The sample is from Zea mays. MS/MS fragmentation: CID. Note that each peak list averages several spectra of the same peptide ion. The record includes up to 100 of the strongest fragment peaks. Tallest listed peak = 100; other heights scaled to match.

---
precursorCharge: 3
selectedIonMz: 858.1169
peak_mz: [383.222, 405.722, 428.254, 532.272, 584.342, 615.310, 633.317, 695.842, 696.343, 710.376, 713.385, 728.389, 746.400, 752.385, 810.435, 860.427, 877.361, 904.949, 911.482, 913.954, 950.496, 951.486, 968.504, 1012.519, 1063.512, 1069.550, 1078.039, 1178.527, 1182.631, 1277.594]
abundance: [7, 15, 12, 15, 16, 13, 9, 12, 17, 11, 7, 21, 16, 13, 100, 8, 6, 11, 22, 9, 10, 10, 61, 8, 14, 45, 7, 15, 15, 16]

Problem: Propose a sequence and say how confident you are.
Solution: ISSIMTLMEGDVILTGTPEGVGPVR
Est. probability: 0.99

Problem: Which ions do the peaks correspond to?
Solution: b4-H2O = 383.222, y8++ = 405.722, y4 = 428.254, b5 = 532.272, y6 = 584.342, b6-H2O = 615.310, b6 = 633.317, y7 = 713.385, b7-H2O = 728.389, b7 = 746.400, y8 = 810.435, y18-H2O++ = 904.949, y9 = 911.482, y18++ = 913.954, y10-H2O = 950.496, y10-NH3 = 951.486, y10 = 968.504, y20-NH3++ = 1012.519, b10 = 1063.512, y11 = 1069.550, y21-NH3++ = 1078.039, b11 = 1178.527, y12 = 1182.631, b12 = 1277.594